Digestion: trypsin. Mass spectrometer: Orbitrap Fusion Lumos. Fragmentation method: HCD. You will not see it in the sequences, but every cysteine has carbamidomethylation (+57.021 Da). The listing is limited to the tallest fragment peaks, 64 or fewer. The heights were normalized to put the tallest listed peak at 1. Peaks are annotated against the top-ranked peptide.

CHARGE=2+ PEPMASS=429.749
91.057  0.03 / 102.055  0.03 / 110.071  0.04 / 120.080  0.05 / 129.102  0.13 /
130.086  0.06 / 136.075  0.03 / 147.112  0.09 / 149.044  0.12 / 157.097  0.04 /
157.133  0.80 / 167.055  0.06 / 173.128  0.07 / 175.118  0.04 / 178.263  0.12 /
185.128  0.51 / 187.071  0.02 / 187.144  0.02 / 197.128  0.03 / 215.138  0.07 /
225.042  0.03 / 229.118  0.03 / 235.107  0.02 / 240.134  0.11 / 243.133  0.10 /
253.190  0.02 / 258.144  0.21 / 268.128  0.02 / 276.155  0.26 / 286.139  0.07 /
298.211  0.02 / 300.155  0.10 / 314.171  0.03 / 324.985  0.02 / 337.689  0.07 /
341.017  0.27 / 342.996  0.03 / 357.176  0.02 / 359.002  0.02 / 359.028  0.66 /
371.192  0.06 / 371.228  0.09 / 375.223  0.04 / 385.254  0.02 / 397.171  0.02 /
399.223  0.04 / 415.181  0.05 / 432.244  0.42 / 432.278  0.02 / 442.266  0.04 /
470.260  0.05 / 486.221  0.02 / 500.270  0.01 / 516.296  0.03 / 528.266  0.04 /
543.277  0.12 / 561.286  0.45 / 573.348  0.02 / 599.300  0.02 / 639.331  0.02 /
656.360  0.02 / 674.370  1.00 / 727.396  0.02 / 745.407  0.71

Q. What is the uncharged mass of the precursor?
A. Result 857.483 Da; calc: (m/z − 1.00728) × 2.

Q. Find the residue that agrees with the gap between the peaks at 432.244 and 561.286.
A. Difference 129.042, in line with glutamate (E) (residue mass 129.043).

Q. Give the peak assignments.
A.
- 147.11: y1
- 276.16: y2
- 375.22: y3
- 432.24: y4
- 561.29: y5
- 674.37: y6
- 337.69: y6++
- 745.41: y7
- 185.13: b2
- 298.21: b3
- 129.10: y1-H2O
- 130.09: y1-NH3
- 258.14: y2-H2O
- 543.28: y5-H2O
- 656.36: y6-H2O
- 727.40: y7-H2O
- 157.13: a2
- 157.10: internal GV
- 187.07: internal EG
- 215.14: internal LE-CO
- 229.12: internal VE
- 243.13: internal LE
- 268.13: internal EGV-H2O
- 286.14: internal EGV
- 300.16: internal LEG
- 314.17: internal ALE
- 371.19: internal ALEG
- 399.22: internal LEGV
- 415.18: internal EGVE
- 102.06: immonium E

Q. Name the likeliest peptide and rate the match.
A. {"LALEGVEK": 0.99}

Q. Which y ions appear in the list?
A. y1, y2, y3, y4, y5, y6 and y7.

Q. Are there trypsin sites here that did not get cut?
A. No, none.